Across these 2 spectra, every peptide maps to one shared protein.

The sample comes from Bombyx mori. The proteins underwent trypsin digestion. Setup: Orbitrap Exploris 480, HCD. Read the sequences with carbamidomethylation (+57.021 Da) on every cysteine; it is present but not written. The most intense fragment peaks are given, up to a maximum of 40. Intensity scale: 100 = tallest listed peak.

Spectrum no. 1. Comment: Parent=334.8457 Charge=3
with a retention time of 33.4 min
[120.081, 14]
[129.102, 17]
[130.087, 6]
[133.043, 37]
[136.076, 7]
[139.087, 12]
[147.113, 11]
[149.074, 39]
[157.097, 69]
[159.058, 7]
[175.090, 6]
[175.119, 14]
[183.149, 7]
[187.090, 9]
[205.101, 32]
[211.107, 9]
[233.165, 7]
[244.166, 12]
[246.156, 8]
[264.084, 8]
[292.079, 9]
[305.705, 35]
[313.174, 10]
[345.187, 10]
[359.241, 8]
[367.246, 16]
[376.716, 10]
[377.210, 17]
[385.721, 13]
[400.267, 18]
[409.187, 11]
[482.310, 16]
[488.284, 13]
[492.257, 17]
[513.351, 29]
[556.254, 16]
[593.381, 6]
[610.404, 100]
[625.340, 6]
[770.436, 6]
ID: TMCPIRPK
Reliability: near certain
Lower-ranked matches: none found
Annotation: y1-H2O = 129.10, y1-NH3 = 130.09, immonium C(cam) = 133.04, y1 = 147.11, a2 = 205.10, y2 = 244.17, MC-CO internal = 264.08, MC internal = 292.08, y5++ = 305.71, PIR internal = 367.25, y6-NH3++ = 377.21, y6++ = 385.72, y3 = 400.27, y4 = 513.35, y5-NH3 = 593.38, y5 = 610.40, y6 = 770.44

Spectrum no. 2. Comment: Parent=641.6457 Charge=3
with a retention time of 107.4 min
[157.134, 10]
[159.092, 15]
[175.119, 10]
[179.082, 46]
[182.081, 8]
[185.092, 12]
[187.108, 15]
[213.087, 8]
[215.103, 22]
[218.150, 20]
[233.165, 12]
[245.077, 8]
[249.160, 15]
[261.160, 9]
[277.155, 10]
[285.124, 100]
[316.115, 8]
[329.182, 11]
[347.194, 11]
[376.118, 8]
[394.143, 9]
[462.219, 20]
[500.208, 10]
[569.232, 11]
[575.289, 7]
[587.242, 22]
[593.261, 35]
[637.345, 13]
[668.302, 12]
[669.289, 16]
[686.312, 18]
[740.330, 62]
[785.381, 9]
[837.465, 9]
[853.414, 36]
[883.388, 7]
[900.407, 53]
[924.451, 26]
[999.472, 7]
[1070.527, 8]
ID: SPNSNSVVDVALFMDEAK
Reliability: near certain
Lower-ranked matches: none found
Annotation: b2 = 185.09, SV internal = 187.11, VD internal = 215.10, y2 = 218.15, LF-CO internal = 233.17, DE internal = 245.08, LF internal = 261.16, DEA internal = 316.12, y3-H2O = 329.18, y3 = 347.19, MDE internal = 376.12, FMD internal = 394.14, y4 = 462.22, b5 = 500.21, b6-H2O = 569.23, b6 = 587.24, y5 = 593.26, b7-H2O = 668.30, b7-NH3 = 669.29, b7 = 686.31, y6 = 740.33, b8 = 785.38, y7 = 853.41, b9-NH3 = 883.39, b9 = 900.41, y8 = 924.45, b10 = 999.47

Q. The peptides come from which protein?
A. Uncharacterized protein (101744109, A0A8R1WIC9).

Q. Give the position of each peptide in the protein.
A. TMCPIRPK (83-90), SPNSNSVVDVALFMDEAK (140-157).

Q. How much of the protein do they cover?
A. Of 544 residues, they cover 26 (5%).